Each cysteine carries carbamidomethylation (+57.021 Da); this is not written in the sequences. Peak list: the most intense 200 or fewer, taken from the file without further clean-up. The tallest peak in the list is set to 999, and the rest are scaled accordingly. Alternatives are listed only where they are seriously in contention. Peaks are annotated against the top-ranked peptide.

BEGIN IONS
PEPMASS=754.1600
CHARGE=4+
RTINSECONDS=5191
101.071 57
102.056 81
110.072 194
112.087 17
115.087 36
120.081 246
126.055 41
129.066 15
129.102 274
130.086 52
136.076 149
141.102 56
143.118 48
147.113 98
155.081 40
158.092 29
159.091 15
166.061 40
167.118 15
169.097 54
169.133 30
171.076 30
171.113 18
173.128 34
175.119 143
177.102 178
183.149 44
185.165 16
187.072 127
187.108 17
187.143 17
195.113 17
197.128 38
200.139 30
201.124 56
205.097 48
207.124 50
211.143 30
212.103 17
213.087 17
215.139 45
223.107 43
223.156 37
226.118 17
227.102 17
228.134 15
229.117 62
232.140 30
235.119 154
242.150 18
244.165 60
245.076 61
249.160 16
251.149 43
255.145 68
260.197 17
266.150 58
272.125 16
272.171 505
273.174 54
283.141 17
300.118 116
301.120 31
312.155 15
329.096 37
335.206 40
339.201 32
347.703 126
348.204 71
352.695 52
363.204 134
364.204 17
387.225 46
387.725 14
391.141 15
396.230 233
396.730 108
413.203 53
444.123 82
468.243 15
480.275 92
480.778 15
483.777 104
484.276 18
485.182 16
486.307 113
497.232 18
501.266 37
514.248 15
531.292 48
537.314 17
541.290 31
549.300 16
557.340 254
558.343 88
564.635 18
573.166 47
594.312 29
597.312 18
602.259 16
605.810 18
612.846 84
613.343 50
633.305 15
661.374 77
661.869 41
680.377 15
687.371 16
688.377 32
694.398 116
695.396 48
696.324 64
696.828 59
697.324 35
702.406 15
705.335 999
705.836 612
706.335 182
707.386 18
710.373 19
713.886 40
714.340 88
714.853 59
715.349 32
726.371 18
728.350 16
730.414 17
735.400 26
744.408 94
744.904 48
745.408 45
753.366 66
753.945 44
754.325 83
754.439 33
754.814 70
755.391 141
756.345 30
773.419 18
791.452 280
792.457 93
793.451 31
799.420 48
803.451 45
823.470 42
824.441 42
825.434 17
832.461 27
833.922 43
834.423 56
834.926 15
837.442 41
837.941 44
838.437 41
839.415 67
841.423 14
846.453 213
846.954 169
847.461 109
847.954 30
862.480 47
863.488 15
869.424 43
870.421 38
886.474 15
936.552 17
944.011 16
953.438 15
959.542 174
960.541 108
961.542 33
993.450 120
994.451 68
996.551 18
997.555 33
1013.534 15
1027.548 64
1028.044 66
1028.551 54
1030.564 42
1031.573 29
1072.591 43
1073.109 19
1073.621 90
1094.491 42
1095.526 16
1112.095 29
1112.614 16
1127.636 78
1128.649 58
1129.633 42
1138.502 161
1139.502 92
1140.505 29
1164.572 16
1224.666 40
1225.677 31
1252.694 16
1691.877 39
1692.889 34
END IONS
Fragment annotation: 272.171 (y2), 791.452 (y7), 557.340 (y5), 120.081 (imm. F), 396.230 (y7++), 846.453 (b16++), 110.072 (imm. H), 177.102 (a2), 959.542 (y9), 846.954 (b16++ iso1), 235.119 (internal PH), 175.119 (y1), 363.204 (internal PPPA), 347.703 (y6++), 694.398 (y6), 486.307 (y4), 847.461 (b16++ iso2), 396.730 (y7++ iso1), 960.541 (y9 iso1), 792.457 (y7 iso1), 480.275 (y9++), 558.343 (y5 iso1), 612.846 (y12++), 1127.636 (y11), 661.374 (y13++), 348.204 (y6++ iso1), 255.145 (y2-NH3), 1028.044 (b20++ iso1), 1027.548 (b20++), 1128.649 (y11 iso1), 266.150 (internal PPA), 101.071 (imm. Q), 141.102 (internal PA-CO), 273.174 (y2 iso1), 1028.551 (b20++ iso2), 169.097 (internal PA), 613.343 (y12++ iso1), 207.124 (internal PH-CO), 695.396 (y6 iso1), 205.097 (b2), 531.292 (internal PPPAPA), 862.480 (y8), 387.225 (y7-H2O++), 215.139 (internal TL), 183.149 (internal LP-CO), 837.941 (b16-H2O++ iso1), 869.424 (b9), 251.149 (internal HI), 824.441 (y16-NH3++), 838.437 (b16-H2O++ iso2), 837.442 (b16-H2O++), 870.421 (b9 iso1), 197.128 (internal TL-H2O), 223.156 (internal HI-CO), 961.542 (y9 iso2), 756.345 (b8), 211.143 (internal LP), 232.140 (y6+++), 158.092 (y1-NH3), 564.635 (b16+++), 773.419 (b15-H2O++), 364.204 (internal PPPA iso1), 195.113 (internal PP), 212.103 (internal PN), 187.143 (internal TL-CO), 112.087 (imm. R-NH3), 226.118 (internal QP), 728.350 (a8), 602.259 (b7-NH3), 863.488 (y8 iso1), 480.778 (y9++ iso1), 886.474 (b17-NH3++), 167.118 (internal PP-CO), 387.725 (y7-H2O++ iso1)
Assignment: GFGGSNVHIILRPNTQPPPAPAPHATLPR picked at isotope +1 (prob. 0.90)
Modifications: none
Molecular formula: C136H214N42O36
Calculated mass: 3011.6206 Da
Cleavages seen: 14 of 28
Protein: Fatty acid synthase (FASN, P49327)
Organism: Homo sapiens
Neutral mass: 3012.611 Da (M+1 peak)

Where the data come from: Sample source (organism): Homo sapiens. MS2 fragmentation method: HCD.